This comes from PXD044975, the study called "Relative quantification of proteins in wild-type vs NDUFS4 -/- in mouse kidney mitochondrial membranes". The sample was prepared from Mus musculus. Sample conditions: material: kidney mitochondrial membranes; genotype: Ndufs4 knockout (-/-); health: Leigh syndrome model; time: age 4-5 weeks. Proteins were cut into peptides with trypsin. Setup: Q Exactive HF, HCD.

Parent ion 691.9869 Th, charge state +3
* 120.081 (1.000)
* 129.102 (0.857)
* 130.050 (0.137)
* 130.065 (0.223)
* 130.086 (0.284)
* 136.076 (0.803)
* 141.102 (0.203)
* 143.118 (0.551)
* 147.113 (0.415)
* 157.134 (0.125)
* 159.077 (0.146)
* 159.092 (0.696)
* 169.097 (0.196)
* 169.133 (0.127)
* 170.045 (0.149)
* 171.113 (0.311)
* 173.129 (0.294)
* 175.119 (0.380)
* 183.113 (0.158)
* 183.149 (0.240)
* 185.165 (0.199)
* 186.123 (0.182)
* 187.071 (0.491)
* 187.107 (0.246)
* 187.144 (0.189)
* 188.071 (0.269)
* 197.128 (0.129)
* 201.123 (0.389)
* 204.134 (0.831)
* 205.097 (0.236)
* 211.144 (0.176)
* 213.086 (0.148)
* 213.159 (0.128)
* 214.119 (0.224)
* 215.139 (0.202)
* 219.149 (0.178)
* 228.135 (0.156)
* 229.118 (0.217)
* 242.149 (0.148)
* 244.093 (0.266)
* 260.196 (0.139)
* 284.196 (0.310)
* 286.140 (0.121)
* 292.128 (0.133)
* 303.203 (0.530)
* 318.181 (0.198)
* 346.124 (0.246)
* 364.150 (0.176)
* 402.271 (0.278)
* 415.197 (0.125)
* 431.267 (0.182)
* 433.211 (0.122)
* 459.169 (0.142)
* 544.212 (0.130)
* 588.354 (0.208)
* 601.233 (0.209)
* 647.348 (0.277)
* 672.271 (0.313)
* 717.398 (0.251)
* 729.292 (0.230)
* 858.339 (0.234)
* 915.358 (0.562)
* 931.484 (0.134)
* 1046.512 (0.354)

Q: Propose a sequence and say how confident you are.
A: HGYGEGAGEGIDDVEWVVGK (very high, 99%)

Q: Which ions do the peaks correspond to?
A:
147.113  y1
204.134  y2
303.203  y3
402.271  y4
588.354  y5
717.398  y6
931.484  y8
1046.512  y9
544.212  b5
601.233  b6
672.271  b7
729.292  b8
858.339  b9
915.358  b10
129.102  y1-H2O
130.086  y1-NH3
186.123  y2-H2O
187.107  y2-NH3
244.093  int GEG
286.140  int GID
415.197  int VEW
459.169  int DDVE
136.076  immonium Y
159.092  immonium W

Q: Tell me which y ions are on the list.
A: y1, y2, y3, y4, y5, y6, y8 and y9.